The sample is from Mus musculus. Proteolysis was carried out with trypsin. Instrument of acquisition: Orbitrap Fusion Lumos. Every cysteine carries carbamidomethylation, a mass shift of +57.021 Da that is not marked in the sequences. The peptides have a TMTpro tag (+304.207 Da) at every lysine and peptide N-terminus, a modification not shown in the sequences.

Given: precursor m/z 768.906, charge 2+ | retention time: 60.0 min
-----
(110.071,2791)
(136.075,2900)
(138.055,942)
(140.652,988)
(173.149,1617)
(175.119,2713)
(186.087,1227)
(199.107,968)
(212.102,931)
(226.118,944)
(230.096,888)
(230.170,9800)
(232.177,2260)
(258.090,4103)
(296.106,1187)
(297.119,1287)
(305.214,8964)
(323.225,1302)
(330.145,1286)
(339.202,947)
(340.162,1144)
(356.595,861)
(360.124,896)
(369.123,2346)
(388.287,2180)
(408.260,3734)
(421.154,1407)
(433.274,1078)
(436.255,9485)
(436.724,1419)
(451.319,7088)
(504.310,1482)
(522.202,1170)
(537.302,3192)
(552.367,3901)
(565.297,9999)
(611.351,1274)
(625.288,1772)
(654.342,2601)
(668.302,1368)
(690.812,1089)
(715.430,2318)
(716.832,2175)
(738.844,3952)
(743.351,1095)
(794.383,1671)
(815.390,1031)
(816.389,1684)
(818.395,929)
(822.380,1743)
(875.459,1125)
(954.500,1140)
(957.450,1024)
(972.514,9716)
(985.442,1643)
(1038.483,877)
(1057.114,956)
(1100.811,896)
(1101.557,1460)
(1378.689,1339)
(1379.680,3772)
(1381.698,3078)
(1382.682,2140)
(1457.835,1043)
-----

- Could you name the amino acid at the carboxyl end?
  K, lysine.

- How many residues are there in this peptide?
  7 residues.

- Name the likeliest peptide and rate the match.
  {"MEPCYTK": "very strong"}

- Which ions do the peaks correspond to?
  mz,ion
451.32,y1+
552.37,y2+
715.43,y3+
875.46,y4+
972.51,y5+
1101.56,y6+
436.26,b1+
565.30,b2+
822.38,b4+
985.44,b5+
954.50,y5-H2O+
408.26,a1+
537.30,a2+
794.38,a4+
957.45,a5+
421.15,int PCY
522.20,int PCYT
136.08,Y immonium
305.21,cleaved tag

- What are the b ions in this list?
  b1, b2, b4 and b5.

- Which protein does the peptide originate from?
  Protein Niban 1 (Niban1, Q3UW53), residues 405 to 411.